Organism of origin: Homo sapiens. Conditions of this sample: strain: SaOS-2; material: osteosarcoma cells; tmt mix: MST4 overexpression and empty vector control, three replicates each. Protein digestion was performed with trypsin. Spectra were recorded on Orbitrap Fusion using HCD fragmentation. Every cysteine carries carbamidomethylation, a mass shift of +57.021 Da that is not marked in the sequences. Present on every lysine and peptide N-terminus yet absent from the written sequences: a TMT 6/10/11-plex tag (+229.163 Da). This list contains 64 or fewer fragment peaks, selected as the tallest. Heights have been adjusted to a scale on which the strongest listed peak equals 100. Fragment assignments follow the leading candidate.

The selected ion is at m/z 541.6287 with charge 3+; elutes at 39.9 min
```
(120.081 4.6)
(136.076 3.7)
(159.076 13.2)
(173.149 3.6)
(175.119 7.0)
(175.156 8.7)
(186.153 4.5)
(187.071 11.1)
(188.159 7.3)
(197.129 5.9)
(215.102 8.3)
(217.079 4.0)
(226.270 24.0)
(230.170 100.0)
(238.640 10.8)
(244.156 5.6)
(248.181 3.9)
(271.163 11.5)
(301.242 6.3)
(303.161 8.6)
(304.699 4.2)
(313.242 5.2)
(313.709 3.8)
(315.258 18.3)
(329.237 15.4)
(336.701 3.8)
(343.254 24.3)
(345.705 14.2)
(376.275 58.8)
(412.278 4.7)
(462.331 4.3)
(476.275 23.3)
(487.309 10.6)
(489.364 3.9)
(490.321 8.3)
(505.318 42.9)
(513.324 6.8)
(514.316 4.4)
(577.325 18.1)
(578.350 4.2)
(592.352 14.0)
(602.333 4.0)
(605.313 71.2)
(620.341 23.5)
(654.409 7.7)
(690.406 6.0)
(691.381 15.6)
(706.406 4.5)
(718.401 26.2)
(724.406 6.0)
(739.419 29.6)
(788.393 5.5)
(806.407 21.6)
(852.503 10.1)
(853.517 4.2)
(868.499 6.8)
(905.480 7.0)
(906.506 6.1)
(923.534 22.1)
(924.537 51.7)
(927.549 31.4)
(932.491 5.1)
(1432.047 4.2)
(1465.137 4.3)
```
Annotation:
| m/z | ion |
|---|---|
| 230.170 | whole tag |
| 244.156 | y(2)-H2O++ |
| 301.242 | a(1) |
| 329.237 | b(1) |
| 376.275 | y(1) |
| 412.278 | b(2)-CH4SO |
| 476.275 | b(2) |
| 487.309 | y(2)-H2O |
| 505.318 | y(2) |
| 577.325 | a(3) |
| 602.333 | y(3)-H2O |
| 605.313 | b(3) |
| 620.341 | y(3) |
| 690.406 | a(4) |
| 691.381 | y(4) |
| 718.401 | b(4) |
| 788.393 | y(5)-H2O |
| 806.407 | y(5) |
| 868.499 | b(6)-CH4SO |
| 905.480 | y(6) |
| 932.491 | b(6) |
Best hit: VM[Oxidation]EIVDADEK
How sure: 0.99
Other candidates: n/a
Modified residues: oxidation on M2
Formula: C64[13C]8H121N13[15N]2O24S
Precursor error: +0.2 ppm
Intensity explained: 52%
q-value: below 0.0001
From protein: FACT complex subunit SPT16 (SUPT16H, Q9Y5B9)
Position in protein: 202-211
Species: Homo sapiens
Residues whose order the peaks leave open: none